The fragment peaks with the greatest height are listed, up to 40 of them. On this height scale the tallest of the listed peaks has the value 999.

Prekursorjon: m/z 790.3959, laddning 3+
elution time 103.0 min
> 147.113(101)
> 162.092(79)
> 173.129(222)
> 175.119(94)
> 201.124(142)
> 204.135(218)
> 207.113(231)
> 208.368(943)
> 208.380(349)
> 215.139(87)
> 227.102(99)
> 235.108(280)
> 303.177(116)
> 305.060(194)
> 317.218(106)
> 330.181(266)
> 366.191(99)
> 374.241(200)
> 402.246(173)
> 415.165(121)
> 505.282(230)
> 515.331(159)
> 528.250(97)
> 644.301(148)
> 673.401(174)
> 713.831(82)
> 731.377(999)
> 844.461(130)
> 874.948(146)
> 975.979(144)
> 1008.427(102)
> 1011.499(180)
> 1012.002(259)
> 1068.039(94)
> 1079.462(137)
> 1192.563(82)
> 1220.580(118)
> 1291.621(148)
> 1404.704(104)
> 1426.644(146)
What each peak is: {"204.14": "y1 +K(+57.02)", "317.22": "y2 +I", "374.24": "y3 +G", "505.28": "y4 +M", "731.38": "y6 +PE", "366.19": "y6++", "844.46": "y7 +L", "874.95": "y14++", "975.98": "y16++ +SD", "1011.50": "y17++ +A", "1068.04": "y18++ +I", "235.11": "b2 +FS", "1426.64": "b12", "713.83": "b12++", "330.18": "b3-H2O", "207.11": "a2", "173.13": "SI-CO internal", "201.12": "SI internal", "227.10": "PE internal", "415.17": "PEMG internal", "528.25": "PEMGI internal", "1012.00": "y17++ isotope"}
Peptide matches:
* FSIASDYRLEEDVLPEMGIK(+57.02) (65%)
* FSIASDYRLEEDVLPEM(+57.02)GIK (5%)
Precursor neutral mass: 2368.166 Da

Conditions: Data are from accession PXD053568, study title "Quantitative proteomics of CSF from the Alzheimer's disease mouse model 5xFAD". The sample is from Mus musculus. Sample conditions: material: cerebrospinal fluid. Digestion was done with trypsin. Mass spectrometer Q Exactive HF, fragmentation HCD.